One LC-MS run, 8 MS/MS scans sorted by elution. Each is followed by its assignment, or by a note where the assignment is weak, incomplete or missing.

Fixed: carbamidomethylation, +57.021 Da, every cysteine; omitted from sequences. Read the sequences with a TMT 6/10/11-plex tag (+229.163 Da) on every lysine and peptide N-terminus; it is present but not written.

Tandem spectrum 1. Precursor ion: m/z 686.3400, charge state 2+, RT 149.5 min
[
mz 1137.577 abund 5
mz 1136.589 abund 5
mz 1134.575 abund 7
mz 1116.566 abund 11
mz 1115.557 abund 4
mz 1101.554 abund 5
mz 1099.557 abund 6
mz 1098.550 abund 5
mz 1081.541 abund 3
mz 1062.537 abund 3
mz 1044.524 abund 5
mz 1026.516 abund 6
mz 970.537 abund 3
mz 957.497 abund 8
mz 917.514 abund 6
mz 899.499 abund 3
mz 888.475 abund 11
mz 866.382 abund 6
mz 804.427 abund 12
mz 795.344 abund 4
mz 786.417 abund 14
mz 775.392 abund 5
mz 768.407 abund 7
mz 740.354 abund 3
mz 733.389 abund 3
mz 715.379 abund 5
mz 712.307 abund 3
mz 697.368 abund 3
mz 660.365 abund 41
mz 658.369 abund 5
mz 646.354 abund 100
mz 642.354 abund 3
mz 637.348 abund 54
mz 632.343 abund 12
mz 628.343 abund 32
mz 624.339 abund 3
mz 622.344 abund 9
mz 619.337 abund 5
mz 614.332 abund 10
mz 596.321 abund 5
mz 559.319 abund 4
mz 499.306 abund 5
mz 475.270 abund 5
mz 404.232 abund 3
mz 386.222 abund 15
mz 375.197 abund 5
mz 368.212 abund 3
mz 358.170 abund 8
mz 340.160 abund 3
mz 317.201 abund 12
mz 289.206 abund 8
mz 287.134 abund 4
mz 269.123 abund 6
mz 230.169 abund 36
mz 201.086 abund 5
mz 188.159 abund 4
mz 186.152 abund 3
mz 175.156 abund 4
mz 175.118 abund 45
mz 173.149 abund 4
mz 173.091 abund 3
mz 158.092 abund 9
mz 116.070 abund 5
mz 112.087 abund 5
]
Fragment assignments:
637.35,precursor-H3PO4^2
175.12,y1
660.37,y6
230.17,intact tag
386.22,b2-H3PO4
786.42,b6-H3PO4
317.20,b1
888.48,y8
614.33,b4-H3PO4
158.09,y1-NH3
358.17,y3-NH3
957.50,y9-H3PO4
289.21,a1
866.38,b6-H2O
375.20,y3
775.39,y7
715.38,b5-H3PO4
201.09,int(AE)
499.31,b3-H3PO4
112.09,imm. R-NH3
287.13,y2-NH3
559.32,y5
795.34,b5-H2O
173.09,int(TA)
712.31,b4
970.54,b8-H3PO4
642.35,y6-H2O
899.50,b7-H3PO4
Peptide call: SS[Phospho]LDTAIAER (0.99)
Chemical formula: C51[13C]4H96N14[15N]O23P
Mass error: +0.6 ppm
Intensity explained: 52%
Cleavages seen: 7 of 9
Neutral mass: 1370.665 Da

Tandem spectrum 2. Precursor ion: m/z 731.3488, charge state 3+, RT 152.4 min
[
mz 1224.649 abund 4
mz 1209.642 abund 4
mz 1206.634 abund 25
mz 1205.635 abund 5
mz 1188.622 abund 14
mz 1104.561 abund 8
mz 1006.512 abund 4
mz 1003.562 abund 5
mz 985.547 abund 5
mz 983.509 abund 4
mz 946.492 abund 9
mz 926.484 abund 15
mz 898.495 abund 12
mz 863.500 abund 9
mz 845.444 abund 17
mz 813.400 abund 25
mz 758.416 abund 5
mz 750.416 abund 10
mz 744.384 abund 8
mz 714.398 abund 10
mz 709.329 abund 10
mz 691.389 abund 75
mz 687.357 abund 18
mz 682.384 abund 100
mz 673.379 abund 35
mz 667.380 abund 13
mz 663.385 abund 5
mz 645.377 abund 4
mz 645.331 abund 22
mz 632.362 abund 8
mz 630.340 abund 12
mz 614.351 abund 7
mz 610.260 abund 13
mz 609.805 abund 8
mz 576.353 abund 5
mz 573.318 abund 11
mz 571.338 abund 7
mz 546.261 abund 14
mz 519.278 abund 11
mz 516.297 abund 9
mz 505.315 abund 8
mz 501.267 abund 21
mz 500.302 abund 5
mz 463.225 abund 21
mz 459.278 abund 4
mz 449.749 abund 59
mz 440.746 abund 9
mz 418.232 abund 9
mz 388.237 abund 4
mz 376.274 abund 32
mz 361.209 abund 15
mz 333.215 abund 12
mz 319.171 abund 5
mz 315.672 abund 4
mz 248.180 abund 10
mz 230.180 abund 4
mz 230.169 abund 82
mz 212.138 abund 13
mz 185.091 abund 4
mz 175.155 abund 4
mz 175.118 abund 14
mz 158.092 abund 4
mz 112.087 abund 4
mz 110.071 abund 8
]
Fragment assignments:
230.17,intact tag
813.40,b9-H3PO4
645.33,y7-CH4SO
463.23,y5
687.36,b7
845.44,y9-CH4SO
926.48,b10-H3PO4
175.12,y1
546.26,y6-CH4SO
610.26,y6
630.34,b6
573.32,b5
709.33,y7
516.30,b4
946.49,y10-CH4SO
1104.56,y12-CH4SO
744.38,b8
758.42,y8-CH4SO
319.17,y3
388.24,b2
112.09,imm. R-NH3
459.28,b3
158.09,y1-NH3
983.51,b11-H3PO4
Peptide call: GTAGGGGGS[Phospho]LGTTSLVM[Oxidation]GSSGR (0.40); or GTAGGGGGSLGTTS[Phospho]LVM[Oxidation]GSSGR (0.30); or GTAGGGGGSLGTT[Phospho]SLVM[Oxidation]GSSGR (0.20); or GTAGGGGGSLGT[Phospho]TSLVM[Oxidation]GSSGR (0.10)
Positional isomers that this scan does not fully resolve.
Neutral mass: 2191.025 Da

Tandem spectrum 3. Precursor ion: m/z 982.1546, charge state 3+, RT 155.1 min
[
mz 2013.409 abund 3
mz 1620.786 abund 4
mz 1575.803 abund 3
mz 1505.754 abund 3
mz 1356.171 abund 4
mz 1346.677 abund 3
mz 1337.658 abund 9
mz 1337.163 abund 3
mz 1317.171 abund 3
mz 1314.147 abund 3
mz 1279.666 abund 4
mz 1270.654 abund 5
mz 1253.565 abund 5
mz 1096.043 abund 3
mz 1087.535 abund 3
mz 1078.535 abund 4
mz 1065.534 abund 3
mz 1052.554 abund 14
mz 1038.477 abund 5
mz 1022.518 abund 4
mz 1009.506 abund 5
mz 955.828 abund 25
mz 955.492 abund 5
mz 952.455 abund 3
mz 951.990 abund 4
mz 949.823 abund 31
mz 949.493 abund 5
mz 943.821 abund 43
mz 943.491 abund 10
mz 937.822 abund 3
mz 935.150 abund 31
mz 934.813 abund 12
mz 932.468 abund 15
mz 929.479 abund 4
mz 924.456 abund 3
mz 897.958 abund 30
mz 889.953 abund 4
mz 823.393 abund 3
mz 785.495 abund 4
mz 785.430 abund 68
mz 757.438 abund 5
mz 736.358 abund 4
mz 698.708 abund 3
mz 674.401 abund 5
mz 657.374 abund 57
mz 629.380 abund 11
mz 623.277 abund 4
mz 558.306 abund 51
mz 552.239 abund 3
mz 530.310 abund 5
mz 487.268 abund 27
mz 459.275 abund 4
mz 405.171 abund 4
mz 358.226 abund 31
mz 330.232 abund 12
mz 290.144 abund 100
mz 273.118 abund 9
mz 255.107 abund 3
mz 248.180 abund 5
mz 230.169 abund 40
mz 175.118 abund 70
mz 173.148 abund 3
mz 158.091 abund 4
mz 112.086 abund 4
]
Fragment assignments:
290.14,y2
175.12,y1
785.43,b5
657.37,b4
558.31,b3
230.17,intact tag
358.23,b1
897.96,y14^2
487.27,b2
932.47,y15-H3PO4^2
1052.55,b8-H3PO4
330.23,a1
629.38,a4
273.12,y2-NH3
757.44,a5
1253.57,y11
530.31,a3
949.49,precursor-H3PO4^3
1038.48,y9
623.28,y5
112.09,imm. R-NH3
158.09,y1-NH3
405.17,y3
459.28,a2
889.95,b12^2
736.36,y6
1096.04,b16-H2O^2
823.39,y7
552.24,y4
Peptide call: QEAVQPTS[Phospho]PSKSQSQSLAFDDR (0.98)
Chemical formula: C116[13C]8H201N32[15N]2O46P
Mass error: +1.3 ppm
Intensity explained: 70%
Cleavages seen: 16 of 21
Neutral mass: 2943.442 Da

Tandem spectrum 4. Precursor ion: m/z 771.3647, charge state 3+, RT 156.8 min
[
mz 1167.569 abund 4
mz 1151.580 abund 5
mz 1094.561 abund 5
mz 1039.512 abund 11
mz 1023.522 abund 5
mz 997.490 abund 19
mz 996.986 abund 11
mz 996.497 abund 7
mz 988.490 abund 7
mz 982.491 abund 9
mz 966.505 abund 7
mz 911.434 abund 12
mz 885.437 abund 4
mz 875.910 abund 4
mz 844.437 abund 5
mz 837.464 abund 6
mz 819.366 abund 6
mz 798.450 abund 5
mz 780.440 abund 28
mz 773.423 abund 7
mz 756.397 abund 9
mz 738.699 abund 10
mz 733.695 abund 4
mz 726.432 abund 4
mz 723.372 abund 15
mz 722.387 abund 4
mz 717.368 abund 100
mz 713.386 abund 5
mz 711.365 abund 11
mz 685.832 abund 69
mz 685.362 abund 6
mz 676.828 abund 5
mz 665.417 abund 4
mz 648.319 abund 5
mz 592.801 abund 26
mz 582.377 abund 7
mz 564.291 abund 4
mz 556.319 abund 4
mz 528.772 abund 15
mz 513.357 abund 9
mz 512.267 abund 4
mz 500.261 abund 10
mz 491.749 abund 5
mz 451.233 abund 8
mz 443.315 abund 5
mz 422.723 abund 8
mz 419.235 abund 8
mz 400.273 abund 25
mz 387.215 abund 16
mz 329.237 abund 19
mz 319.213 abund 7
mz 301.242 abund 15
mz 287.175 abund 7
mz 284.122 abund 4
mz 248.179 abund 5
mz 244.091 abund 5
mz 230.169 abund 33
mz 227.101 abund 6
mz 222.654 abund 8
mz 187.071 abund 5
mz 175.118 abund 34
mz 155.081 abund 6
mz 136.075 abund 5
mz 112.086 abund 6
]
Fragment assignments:
685.83,y13^2
175.12,y1
230.17,intact tag
592.80,y11^2
400.27,b2
329.24,b1
387.22,y6^2
528.77,y9^2
301.24,a1
1039.51,y9-NH3
738.70,precursor-H3PO4^3
500.26,y8^2
756.40,y6-NH3
513.36,b3
982.49,y8-NH3
222.65,y3^2
287.18,y4^2
582.38,b4-H3PO4
773.42,y6
112.09,imm. R-NH3
155.08,int(GP)
227.10,int(PE)
685.36,y5-NH3
676.83,y13-H2O^2
844.44,b6-H3PO4
648.32,y12-H2O^2
491.75,y8-NH3^2
244.09,int(GEG)
187.07,int(GE)
284.12,int(GPE)
1167.57,y11-NH3
885.44,y7-NH3
556.32,y4-NH3
564.29,y10^2
Peptide call: VALS[Phospho]M[Oxidation]DGEGAGPEAEELRR (0.99)
Chemical formula: C89[13C]4H156N26[15N]O37PS
Mass error: +0.2 ppm
Intensity explained: 56%
Cleavages seen: 12 of 18
Neutral mass: 2311.072 Da

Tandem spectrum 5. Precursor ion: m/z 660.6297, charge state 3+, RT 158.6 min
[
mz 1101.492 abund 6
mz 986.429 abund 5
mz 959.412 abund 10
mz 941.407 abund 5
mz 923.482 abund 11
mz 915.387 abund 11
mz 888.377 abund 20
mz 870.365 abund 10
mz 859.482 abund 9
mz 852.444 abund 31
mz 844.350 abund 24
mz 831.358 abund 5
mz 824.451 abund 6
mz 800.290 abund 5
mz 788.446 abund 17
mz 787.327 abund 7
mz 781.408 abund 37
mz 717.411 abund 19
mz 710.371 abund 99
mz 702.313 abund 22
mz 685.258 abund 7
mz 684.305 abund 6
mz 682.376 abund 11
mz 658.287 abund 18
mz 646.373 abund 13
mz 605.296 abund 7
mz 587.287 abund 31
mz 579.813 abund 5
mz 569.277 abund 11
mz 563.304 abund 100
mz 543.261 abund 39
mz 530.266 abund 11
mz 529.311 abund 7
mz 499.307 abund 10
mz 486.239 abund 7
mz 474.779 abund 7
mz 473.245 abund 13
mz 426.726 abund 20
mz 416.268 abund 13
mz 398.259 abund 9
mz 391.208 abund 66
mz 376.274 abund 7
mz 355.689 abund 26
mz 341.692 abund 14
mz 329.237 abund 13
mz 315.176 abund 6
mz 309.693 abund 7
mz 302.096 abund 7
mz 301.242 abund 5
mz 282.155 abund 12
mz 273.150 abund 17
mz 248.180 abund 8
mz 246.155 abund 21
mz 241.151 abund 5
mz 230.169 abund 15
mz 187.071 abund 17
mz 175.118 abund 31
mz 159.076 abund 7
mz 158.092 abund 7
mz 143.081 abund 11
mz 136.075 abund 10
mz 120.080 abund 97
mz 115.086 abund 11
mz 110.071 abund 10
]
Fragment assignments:
563.30,b3
710.37,b4
120.08,imm. F
781.41,b5
852.44,b6
587.29,y7-H3PO4
175.12,y1
702.31,y8-H3PO4
246.16,y2
888.38,y10-H3PO4
717.41,b5-CH4SO
187.07,int(GE)
788.45,b6-CH4SO
230.17,intact tag
416.27,b2
329.24,b1
646.37,b4-CH4SO
473.25,y5-H3PO4
115.09,int(AA-CO)
923.48,b7
143.08,int(AA)
530.27,y6-H3PO4
682.38,a4
499.31,b3-CH4SO
959.41,y11-H3PO4
859.48,b7-CH4SO
398.26,b2-H2O
159.08,int(GT)
685.26,y7
158.09,y1-NH3
302.10,int(GED)
315.18,y3-H3PO4
1101.49,y13-H3PO4
824.45,a6
831.36,y9-H3PO4
800.29,y8
301.24,a1
Peptide call: VSM[Oxidation]FAAAAGEDGGGTS[Phospho]AR (0.70); or VSM[Oxidation]FAAAAGEDGGGT[Phospho]SAR (0.25)
Positional isomers that this scan does not fully resolve.
Neutral mass: 1978.867 Da

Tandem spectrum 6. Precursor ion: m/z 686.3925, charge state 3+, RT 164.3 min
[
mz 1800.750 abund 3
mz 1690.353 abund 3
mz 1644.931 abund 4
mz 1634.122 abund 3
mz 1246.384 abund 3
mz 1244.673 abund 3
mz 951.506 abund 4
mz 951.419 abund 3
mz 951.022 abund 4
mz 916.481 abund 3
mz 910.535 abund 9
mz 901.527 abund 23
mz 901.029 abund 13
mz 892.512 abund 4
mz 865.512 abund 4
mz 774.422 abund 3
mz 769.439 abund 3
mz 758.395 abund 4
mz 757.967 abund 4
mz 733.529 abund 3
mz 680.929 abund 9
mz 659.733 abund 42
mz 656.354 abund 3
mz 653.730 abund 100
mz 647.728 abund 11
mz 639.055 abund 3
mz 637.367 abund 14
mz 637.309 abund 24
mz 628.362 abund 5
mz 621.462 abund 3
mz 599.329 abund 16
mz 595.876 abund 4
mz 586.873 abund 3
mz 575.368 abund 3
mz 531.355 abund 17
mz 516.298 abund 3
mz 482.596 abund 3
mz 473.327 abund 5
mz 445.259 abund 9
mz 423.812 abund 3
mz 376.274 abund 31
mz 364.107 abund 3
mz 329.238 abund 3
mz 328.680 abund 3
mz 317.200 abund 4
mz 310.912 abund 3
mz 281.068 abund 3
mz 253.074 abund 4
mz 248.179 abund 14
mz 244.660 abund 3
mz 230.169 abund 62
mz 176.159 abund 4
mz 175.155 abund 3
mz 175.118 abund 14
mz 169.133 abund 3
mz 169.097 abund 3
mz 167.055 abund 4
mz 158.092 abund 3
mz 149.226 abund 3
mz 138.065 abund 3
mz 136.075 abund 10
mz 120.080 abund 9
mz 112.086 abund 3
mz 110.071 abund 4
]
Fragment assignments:
653.73,precursor-H3PO4^3
230.17,intact tag
376.27,y1
531.36,y5^2
599.33,b4-H3PO4
445.26,b2
680.93,y8^2
757.97,y10-H3PO4^2
317.20,b1
595.88,y6^2
516.30,b3
733.53,y2
656.35,b5-H3PO4
769.44,b6-H3PO4
586.87,y6-H2O^2
423.81,y3^2
Peptide call: SQAT[Phospho]GLESQLKK (0.99)
Chemical formula: C78[13C]12H157N19[15N]3O29P
Mass error: +0.9 ppm
Intensity explained: 48%
Cleavages seen: 9 of 11
Neutral mass: 2056.156 Da

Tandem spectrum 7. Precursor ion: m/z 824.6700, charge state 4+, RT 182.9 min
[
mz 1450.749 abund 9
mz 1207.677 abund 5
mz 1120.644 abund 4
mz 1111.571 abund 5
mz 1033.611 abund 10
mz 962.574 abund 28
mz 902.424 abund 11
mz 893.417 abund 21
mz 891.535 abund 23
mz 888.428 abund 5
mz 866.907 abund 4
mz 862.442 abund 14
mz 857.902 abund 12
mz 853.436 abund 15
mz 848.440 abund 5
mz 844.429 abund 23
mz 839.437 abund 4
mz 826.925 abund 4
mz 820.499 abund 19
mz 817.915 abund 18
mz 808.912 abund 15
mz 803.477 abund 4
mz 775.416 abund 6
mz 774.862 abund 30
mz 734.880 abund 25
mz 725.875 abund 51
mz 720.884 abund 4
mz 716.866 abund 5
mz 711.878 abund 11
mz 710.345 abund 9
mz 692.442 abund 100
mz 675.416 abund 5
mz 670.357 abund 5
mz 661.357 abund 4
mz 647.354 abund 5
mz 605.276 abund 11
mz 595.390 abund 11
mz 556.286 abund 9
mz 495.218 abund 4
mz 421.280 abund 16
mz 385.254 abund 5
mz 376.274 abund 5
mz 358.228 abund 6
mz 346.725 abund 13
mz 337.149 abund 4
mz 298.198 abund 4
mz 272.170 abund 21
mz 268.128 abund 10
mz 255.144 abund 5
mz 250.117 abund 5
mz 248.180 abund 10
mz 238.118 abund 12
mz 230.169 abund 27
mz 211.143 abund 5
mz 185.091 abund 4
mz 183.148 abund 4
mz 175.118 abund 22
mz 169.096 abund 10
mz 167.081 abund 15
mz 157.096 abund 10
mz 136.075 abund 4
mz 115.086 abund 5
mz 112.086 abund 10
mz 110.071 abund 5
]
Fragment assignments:
692.44,y6
725.88,b12-H3PO4^2
774.86,b12^2
962.57,y9
230.17,intact tag
891.54,y8
175.12,y1
893.42,b15-H2O^2
272.17,y2
820.50,y7
817.92,b14-H3PO4^2
421.28,int(PPLL)
167.08,int(PS-H2O)
853.44,b15-H3PO4^2
346.73,y6^2
857.90,b14-H2O^2
902.42,b15^2
605.28,b9^2
595.39,y5
157.10,int(PS-CO)
112.09,imm. R-NH3
1033.61,y10
169.10,int(AP)
556.29,b9-H3PO4^2
1450.75,b12-H3PO4
710.35,b11^2
358.23,b1
1207.68,y12
675.42,y6-NH3
211.14,int(PL)
385.25,y3
1111.57,b9-H3PO4
255.14,y2-NH3
661.36,b11-H3PO4^2
866.91,b14^2
185.09,int(PS)
183.15,int(PL-CO)
298.20,y5^2
803.48,y7-NH3
1120.64,y11
Peptide call: QGSRPGS[Phospho]TEPLEPSAPSTSSAAAQPPLLPR (0.40); or QGS[Phospho]RPGSTEPLEPSAPSTSSAAAQPPLLPR (0.35); or QGSRPGST[Phospho]EPLEPSAPSTSSAAAQPPLLPR (0.20)
Positional isomers that this scan does not fully resolve.
Neutral mass: 3294.651 Da

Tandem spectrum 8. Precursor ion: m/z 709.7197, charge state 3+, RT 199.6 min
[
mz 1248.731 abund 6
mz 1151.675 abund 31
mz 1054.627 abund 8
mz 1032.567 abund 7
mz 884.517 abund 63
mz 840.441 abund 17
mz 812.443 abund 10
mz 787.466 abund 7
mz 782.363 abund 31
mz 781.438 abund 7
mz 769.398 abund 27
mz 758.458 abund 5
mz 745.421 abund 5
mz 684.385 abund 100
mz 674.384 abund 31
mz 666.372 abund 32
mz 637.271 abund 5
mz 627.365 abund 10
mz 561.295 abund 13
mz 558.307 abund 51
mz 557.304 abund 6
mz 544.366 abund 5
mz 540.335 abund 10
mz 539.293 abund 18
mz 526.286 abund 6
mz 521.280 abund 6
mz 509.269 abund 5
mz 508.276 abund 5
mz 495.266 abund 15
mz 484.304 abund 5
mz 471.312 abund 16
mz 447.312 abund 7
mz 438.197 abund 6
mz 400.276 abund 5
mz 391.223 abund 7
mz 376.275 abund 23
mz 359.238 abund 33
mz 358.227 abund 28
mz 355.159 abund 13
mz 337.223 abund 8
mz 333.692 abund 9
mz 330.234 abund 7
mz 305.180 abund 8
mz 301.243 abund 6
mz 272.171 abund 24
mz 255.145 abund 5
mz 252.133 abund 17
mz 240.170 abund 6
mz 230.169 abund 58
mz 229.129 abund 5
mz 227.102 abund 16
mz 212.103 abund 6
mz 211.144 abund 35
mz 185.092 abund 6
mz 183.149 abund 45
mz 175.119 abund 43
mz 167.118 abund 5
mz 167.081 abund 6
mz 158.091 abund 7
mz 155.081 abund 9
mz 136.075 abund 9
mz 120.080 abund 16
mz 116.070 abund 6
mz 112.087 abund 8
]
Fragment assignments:
684.39,b5-H3PO4
884.52,y8
230.17,intact tag
183.15,int(LP-CO)
175.12,y1
211.14,int(LP)
359.24,y3
782.36,b5
1151.68,y11
674.38,y6
358.23,b1
252.13,int(GPP)
471.31,b2
561.30,y5
540.34,b3-H3PO4
627.37,b4-H3PO4
155.08,int(GP)
112.09,imm. R-NH3
1054.63,y10
1032.57,b9-H3PO4
787.47,y7
158.09,y1-NH3
781.44,b6-H3PO4
330.23,a1
1248.73,y12
526.29,int(PLLSD)
229.13,y2-NH3
745.42,y15^2
Peptide call: QLS[Phospho]SGPPPGLPLLSDLAR (0.80); or QLSS[Phospho]GPPPGLPLLSDLAR (0.20)
Positional isomers that this scan does not fully resolve.
Neutral mass: 2126.137 Da

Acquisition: Organism(s): Chlamydomonas reinhardtii. Experimental condition: method: TMT 6-plex, Q Exactive Plus. Protease used: trypsin. Fragmentation by HCD.